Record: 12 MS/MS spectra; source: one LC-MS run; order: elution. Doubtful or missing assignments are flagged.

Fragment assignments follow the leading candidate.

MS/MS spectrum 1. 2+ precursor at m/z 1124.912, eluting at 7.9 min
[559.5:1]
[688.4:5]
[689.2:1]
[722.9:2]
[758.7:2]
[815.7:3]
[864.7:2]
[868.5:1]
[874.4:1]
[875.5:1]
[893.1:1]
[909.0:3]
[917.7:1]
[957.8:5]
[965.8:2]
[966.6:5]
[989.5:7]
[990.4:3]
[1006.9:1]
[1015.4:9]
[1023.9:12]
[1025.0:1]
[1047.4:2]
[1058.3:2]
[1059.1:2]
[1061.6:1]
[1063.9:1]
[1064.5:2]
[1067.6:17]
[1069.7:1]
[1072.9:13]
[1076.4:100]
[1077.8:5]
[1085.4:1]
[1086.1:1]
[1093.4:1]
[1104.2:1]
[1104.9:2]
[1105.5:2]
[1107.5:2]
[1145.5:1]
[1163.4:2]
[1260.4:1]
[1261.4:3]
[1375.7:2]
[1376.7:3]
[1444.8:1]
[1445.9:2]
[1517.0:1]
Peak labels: no ion series assigned
Suggested sequence: no peptide assigned

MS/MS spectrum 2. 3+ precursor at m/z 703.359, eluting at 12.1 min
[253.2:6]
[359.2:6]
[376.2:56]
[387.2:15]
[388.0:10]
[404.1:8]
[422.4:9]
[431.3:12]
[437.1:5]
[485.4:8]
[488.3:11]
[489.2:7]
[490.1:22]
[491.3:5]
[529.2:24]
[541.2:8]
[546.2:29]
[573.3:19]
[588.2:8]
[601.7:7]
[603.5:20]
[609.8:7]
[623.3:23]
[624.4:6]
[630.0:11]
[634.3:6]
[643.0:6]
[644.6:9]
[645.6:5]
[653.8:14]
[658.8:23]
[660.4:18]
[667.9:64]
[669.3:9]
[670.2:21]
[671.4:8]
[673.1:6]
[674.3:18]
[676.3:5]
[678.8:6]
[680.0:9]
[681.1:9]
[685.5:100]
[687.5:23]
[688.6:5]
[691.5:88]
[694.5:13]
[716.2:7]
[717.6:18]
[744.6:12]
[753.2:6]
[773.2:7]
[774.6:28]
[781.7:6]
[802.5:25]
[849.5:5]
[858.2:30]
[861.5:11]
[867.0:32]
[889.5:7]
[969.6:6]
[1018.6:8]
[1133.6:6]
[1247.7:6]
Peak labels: 376.2 -> y1 +K[TMT6plex], 603.5 -> y3 +GK[Acetyl], 660.4 -> y4 +G, 774.6 -> y6 +GG, 861.5 -> y7 +S, 431.3 -> y7^2, 488.3 -> y8^2 +N, 653.8 -> y11^2 +SED, 674.3 -> b5, 802.5 -> b7 +GA, 889.5 -> b8 +S, 1018.6 -> b9 +E, 1133.6 -> b10 +D, 1247.7 -> b11 +N, 667.9 -> b12^2 +S, 753.2 -> b15^2 +GGG, 867.0 -> b17^2 +GK[Acetyl], 658.8 -> b12-H2O^2, 687.5 -> b13-H2O^2, 744.6 -> b15-H2O^2, 529.2 -> y2-NH3 or b4-NH3, 717.6 -> y5 or y13^2
Suggested sequence: [TMT6plex]-ASGTQGASEDNSGGGGK[Acetyl]K[TMT6plex] (confidence 0.99)

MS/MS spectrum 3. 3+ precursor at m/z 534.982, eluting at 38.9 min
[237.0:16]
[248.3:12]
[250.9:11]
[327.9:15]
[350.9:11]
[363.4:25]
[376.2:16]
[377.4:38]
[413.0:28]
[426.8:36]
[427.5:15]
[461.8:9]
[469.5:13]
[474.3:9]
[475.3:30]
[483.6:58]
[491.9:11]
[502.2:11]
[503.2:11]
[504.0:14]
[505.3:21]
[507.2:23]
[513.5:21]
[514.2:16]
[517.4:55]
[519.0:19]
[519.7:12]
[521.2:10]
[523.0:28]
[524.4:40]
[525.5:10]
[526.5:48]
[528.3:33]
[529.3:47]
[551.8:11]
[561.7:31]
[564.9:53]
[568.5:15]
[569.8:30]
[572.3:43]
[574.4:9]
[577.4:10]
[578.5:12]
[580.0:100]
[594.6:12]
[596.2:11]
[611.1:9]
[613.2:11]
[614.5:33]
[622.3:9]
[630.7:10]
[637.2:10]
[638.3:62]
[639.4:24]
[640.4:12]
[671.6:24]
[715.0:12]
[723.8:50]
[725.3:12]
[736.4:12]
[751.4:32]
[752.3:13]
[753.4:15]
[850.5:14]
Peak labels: 638.3 -> y5, 751.4 -> y6 +I, 850.5 -> y7 +V, 504.0 -> y9^2 +GV, 250.9 -> b2^2 +[TMT6plex]-RN, 327.9 -> b4^2 +PG, 753.4 -> b5 +V, 377.4 -> b5^2, 426.8 -> b6^2 +V, 483.6 -> b7^2 +I, 564.9 -> b8^2 +Y, 614.5 -> b9^2 +V, 671.6 -> b10^2 +N, 715.0 -> b11^2 +S, 736.4 -> b5-NH3, 376.2 -> y3 or y6^2, 475.3 -> y4 or y8^2, 529.3 -> precursor-H2O^3, 639.4 -> y5+i, 752.3 -> y6+i
Suggested sequence: [TMT6plex]-RNPGVVIYVNSR (confidence 0.99)

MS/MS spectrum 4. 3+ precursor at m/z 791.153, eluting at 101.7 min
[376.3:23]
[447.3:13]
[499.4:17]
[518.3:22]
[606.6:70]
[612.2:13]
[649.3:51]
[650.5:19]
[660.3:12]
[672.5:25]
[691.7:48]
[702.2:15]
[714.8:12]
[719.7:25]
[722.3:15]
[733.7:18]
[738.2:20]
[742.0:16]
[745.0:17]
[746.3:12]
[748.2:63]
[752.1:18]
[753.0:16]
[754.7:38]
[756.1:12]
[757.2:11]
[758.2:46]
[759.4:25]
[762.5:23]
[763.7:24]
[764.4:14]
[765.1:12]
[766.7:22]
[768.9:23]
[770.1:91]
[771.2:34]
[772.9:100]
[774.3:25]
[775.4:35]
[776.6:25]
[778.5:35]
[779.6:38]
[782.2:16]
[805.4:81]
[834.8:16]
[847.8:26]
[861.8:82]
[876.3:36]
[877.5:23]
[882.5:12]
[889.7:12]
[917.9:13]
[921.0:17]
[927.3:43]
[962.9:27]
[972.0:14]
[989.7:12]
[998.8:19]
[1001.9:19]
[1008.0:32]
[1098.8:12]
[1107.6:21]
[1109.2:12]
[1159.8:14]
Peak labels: 376.3 -> y1 +K[TMT6plex], 447.3 -> y2 +A, 518.3 -> y3 +A, 649.3 -> y4 +M, 762.5 -> y5 +I, 876.3 -> y6 +N, 752.1 -> y11^2, 499.4 -> b5^2, 606.6 -> b7^2 +VD, 691.7 -> b8^2 +K[Acetyl], 748.2 -> b9^2 +L, 805.4 -> b10^2 +N, 861.8 -> b11^2 +I, 927.3 -> b12^2 +M, 650.5 -> y4+i
Suggested sequence: [TMT6plex]-ALK[TMT6plex]PEVDK[Acetyl]LNIMAAK[TMT6plex] isolated at M+1 (confidence 0.99)

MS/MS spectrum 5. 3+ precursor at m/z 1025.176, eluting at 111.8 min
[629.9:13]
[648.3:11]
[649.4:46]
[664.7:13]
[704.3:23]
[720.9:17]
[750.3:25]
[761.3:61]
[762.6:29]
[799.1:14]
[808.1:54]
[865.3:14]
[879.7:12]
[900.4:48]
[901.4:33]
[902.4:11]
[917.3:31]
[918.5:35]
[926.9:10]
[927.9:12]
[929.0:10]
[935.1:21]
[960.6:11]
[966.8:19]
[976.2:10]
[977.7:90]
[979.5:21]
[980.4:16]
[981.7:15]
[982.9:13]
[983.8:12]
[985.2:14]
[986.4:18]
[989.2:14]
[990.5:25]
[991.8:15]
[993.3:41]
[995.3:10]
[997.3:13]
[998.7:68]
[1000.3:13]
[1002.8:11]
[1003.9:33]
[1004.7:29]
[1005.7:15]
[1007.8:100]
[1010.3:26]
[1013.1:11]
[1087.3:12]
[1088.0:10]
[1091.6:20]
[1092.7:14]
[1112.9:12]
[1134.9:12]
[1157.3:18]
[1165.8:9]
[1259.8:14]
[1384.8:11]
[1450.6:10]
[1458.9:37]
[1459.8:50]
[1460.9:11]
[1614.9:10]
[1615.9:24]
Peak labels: 704.3 -> y7, 761.3 -> y8 +G, 917.3 -> y10 +GV, 1091.6 -> y12 +SS, 1614.9 -> y18, 808.1 -> y18^2, 981.7 -> y21^2 +FSL, 1087.3 -> y23^2 +PN, 900.4 -> b6, 1458.9 -> b11, 935.1 -> b16^2, 991.8 -> b17^2 +L, 986.4 -> y11-H2O, 979.5 -> b7-H2O, 901.4 -> b6+i, 980.4 -> b7-H2O+i, 1092.7 -> y12+i
Suggested sequence: [TMT6plex]-ESGFSYPNFSLPAANGLSSGVGGGGGK[Acetyl]MR isolated at M+1 (confidence 0.85)

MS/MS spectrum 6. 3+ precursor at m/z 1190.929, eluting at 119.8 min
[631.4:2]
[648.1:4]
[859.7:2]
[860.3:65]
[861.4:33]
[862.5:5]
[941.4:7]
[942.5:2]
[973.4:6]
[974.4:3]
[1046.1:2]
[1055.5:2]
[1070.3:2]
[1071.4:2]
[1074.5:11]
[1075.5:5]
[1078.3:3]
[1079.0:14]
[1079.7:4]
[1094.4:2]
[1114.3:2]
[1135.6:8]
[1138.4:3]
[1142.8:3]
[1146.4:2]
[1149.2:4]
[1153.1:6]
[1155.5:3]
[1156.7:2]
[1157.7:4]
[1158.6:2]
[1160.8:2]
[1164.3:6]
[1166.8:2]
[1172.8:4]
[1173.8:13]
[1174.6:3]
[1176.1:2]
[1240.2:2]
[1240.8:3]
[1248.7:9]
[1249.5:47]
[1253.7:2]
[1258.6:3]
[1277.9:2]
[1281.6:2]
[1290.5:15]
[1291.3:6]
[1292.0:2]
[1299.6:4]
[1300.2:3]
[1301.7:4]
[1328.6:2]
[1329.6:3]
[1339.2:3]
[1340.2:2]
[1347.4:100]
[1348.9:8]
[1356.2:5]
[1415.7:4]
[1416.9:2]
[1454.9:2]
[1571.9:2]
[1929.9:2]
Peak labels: 860.3 -> y7, 973.4 -> y8 +I, 1074.5 -> y9 +T, 1173.8 -> y10 +V, 1301.7 -> y11 +Q, 1157.7 -> y21^2, 1258.6 -> y23^2 +TT, 631.4 -> b4, 941.4 -> b7 +PNV, 1055.5 -> b8 +N, 1328.6 -> b11 +TTA, 1415.7 -> b12 +S, 1571.9 -> b14 +GV, 1135.6 -> b20^2, 1249.5 -> b22^2 +QV, 1299.6 -> b23^2 +T, 1155.5 -> y10-H2O, 1240.2 -> b22-H2O^2, 1290.5 -> b23-H2O^2, 1347.4 -> b24-H2O^2, 1079.0 -> b19^2 or y19^2, 861.4 -> y7+i, 942.5 -> b7+i, 974.4 -> y8+i, 1075.5 -> y9+i, 1174.6 -> y10+i
Suggested sequence: [TMT6plex]-INSSPNVNTTASGVEDLN[Deamidated]IIQVTIPDDDNER (confidence 0.55); or [TMT6plex]-INSSPN[Deamidated]VNTTASGVEDLNIIQVTIPDDDNER (confidence 0.05)

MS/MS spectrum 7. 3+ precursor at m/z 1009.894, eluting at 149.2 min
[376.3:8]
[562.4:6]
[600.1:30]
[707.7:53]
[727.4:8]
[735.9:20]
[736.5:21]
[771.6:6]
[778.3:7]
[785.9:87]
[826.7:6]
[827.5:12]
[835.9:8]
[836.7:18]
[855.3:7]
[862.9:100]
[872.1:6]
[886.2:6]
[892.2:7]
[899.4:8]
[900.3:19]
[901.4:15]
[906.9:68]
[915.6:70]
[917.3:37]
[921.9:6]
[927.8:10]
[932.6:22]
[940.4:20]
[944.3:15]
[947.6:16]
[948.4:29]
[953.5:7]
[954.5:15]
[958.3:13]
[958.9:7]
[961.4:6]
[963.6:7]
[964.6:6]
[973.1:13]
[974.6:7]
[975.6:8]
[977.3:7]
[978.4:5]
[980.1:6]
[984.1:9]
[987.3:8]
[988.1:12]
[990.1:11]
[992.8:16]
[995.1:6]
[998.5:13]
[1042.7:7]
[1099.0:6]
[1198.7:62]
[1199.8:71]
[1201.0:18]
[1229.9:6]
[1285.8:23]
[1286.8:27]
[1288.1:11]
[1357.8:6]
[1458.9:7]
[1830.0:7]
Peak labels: 376.3 -> y1 +K[TMT6plex], 562.4 -> y2 +W, 1198.7 -> y8, 600.1 -> y8^2, 1285.8 -> y9 +S, 900.3 -> y15^2, 1229.9 -> b10, 707.7 -> b12^2 +NA, 736.5 -> b13^2 +G, 785.9 -> b14^2 +V, 836.7 -> b15^2 +T, 872.1 -> b16^2 +A, 1830.0 -> b17 +S, 915.6 -> b17^2, 727.4 -> b13-H2O^2, 827.5 -> b15-H2O^2, 862.9 -> b16-H2O^2, 906.9 -> b17-H2O^2
Suggested sequence: [TMT6plex]-AGQ[Deamidated]TVTIWAANAGVTASPPTDLIWK[TMT6plex] (confidence 0.55); or [TMT6plex]-AGQTVTIWAAN[Deamidated]AGVTASPPTDLIWK[TMT6plex] (confidence 0.15)

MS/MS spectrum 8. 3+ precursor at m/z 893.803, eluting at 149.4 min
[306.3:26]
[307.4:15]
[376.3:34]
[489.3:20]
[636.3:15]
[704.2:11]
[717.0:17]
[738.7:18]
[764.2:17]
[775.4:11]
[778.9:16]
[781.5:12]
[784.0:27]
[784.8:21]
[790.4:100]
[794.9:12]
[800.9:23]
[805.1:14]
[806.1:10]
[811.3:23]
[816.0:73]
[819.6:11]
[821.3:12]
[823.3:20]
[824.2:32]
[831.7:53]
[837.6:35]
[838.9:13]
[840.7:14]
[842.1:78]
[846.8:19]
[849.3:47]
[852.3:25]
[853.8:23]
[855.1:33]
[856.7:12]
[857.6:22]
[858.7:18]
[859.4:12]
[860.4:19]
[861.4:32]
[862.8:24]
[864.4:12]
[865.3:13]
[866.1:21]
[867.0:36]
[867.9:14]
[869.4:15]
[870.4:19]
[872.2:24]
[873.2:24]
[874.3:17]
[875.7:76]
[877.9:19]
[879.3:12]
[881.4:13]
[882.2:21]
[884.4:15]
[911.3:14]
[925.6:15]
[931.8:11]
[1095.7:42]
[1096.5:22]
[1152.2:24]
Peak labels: 376.3 -> y1 +K[TMT6plex], 489.3 -> y2 +L, 636.3 -> y3 +F, 790.4 -> b12^2, 884.4 -> b14^2 +TS, 1095.7 -> b17^2 +FQF, 1152.2 -> b18^2 +L, 717.0 -> b11-H2O^2, 781.5 -> b12-H2O^2, 875.7 -> b14-H2O^2
Suggested sequence: [TMT6plex]-SNSSPLQQMTFETSFQFLK[TMT6plex] isolated at M+1 (confidence 0.85)

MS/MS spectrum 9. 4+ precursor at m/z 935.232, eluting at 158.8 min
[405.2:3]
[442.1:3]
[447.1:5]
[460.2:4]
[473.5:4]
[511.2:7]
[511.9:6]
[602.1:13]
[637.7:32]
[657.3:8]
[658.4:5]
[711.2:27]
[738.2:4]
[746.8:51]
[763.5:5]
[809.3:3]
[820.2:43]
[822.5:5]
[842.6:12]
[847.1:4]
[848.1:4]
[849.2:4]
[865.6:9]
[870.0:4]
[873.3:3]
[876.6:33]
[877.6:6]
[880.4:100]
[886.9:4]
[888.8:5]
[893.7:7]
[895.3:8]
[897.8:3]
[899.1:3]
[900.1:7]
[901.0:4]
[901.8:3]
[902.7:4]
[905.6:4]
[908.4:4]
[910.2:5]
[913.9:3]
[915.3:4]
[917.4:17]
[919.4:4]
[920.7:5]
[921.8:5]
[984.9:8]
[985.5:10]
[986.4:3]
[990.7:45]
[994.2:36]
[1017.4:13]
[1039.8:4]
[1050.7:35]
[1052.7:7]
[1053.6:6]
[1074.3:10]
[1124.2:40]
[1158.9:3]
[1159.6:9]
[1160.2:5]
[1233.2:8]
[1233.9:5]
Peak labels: 460.2 -> y4, 880.4 -> y16^2, 994.2 -> y18^2 +QV, 1050.7 -> y19^2 +I, 1124.2 -> y20^2 +F, 1159.6 -> y21^2 +A, 1233.2 -> y22^2 +F, 1039.8 -> b8, 602.1 -> b9^2 +Y, 711.2 -> b11^2 +AF, 820.2 -> b13^2 +AF, 876.6 -> b14^2 +I, 842.6 -> y8-H2O
Suggested sequence: [TMT6plex]-VLPAQATEYAFAFIQVPQ[Deamidated]DDDARTDAVDSVVR (confidence 0.25); or [TMT6plex]-VLPAQATEYAFAFIQ[Deamidated]VPQDDDARTDAVDSVVR (confidence 0.15); or [TMT6plex]-VLPAQATEYAFAFIQVPQDDDARTDAVDSVVR isolated at M+1 (confidence 0.15)

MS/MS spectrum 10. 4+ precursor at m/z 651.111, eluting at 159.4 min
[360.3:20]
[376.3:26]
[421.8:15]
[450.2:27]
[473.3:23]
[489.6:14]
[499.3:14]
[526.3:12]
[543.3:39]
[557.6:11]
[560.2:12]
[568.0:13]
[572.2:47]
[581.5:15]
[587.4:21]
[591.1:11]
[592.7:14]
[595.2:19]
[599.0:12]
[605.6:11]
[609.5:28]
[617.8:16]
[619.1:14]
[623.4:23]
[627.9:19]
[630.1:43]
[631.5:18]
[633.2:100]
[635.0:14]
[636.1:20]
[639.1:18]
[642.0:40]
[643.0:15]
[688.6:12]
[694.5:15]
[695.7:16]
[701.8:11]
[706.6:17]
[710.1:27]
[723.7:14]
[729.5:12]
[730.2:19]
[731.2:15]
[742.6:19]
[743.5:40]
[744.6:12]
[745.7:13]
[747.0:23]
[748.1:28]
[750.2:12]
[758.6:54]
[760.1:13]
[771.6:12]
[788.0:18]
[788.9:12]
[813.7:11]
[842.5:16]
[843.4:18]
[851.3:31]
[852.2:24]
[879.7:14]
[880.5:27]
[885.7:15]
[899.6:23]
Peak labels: 360.3 -> y3 +ANR, 473.3 -> y4 +L, 572.2 -> y5 +V, 587.4 -> y12^2, 730.2 -> y15^2 +GNN, 758.6 -> y16^2 +G, 851.3 -> y17^2 +W, 499.3 -> b3 +[TMT6plex]-LGV, 743.5 -> b5 +ML, 842.5 -> b6 +V, 899.6 -> b7 +G, 744.6 -> b5+i
Suggested sequence: [TMT6plex]-LGVMLVGWGGNNGSTLTAAVLANR isolated at M+1 (confidence 0.98)

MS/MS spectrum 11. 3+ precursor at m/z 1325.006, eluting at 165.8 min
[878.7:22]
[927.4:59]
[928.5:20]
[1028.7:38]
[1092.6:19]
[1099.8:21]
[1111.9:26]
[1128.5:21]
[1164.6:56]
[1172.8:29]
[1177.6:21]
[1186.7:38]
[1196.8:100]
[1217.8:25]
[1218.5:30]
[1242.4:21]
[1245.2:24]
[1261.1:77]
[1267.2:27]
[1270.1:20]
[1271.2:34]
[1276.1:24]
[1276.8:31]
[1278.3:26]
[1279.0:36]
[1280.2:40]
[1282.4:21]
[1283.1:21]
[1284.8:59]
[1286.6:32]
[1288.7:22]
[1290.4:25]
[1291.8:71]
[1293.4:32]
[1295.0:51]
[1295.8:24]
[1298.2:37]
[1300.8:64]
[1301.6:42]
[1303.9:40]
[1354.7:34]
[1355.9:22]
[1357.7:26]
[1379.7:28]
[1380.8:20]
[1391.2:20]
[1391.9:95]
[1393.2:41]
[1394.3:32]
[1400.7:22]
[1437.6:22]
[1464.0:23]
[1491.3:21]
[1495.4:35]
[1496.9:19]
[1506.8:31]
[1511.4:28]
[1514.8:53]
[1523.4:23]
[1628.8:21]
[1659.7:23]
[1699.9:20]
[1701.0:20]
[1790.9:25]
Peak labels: 927.4 -> y7, 1028.7 -> y8 +T, 1099.8 -> y9 +A, 1186.7 -> y10 +S, 1628.8 -> y14, 1699.9 -> y15 +A, 1177.6 -> b8, 1276.8 -> b9 +V, 1391.9 -> b10 +D, 878.7 -> b13^2 +VHQ, 1172.8 -> b19^2, 1280.2 -> b21^2 +TN, 1437.6 -> b24^2 +NIS, 1523.4 -> b26^2 +AT, 1092.6 -> b17-H2O^2, 1464.0 -> b25-H2O^2, 928.5 -> y7+i, 1701.0 -> y15+i
Suggested sequence: [TMT6plex]-YPQAVFLEVDVHQC[Carbamidomethyl]QGTAATNNISATPTFLFFR isolated at M+1 (confidence 0.85)

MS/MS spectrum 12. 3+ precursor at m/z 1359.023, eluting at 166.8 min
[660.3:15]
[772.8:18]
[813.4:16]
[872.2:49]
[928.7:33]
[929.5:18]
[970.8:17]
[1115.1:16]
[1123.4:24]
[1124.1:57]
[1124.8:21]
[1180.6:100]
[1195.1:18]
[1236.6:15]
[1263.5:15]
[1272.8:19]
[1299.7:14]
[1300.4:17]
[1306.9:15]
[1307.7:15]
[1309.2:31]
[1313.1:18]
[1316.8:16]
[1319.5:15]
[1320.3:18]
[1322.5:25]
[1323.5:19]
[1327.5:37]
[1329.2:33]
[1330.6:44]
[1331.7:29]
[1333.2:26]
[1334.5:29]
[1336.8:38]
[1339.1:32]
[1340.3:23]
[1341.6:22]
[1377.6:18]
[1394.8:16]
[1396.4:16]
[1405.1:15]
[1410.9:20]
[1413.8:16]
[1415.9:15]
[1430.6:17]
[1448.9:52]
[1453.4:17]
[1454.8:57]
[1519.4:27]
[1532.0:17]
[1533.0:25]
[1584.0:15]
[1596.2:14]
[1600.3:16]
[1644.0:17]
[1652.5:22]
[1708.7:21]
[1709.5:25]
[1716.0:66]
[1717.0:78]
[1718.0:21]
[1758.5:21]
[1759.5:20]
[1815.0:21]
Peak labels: no ion series assigned
Suggested sequence: unidentified

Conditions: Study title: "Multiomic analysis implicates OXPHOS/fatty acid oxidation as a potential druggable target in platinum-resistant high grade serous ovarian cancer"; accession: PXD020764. Source species: Homo sapiens. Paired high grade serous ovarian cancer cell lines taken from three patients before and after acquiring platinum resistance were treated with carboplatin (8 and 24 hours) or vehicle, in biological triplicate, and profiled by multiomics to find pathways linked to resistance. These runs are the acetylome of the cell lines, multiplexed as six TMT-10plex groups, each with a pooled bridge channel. Cell lysates digested, acetyl-lysine peptides enriched with an antibody, TMT-10plex labelled with a pooled bridge channel, analysed by LC-MS/MS on an Orbitrap Fusion. Recorded for this sample: material: cells; health: high grade serous ovarian cancer; extract: acetyl-lysine peptide enrichment (acetylome); multiplexed conditions: cell line pairs (platinum-sensitive and resistant), carboplatin 8 h, 24 h or vehicle, plus bridge channel. The peptides come from proteins digested with trypsin. Fragment spectra were generated by CID and measured on Orbitrap Fusion. Fragment m/z values are accurate only to about 0.5.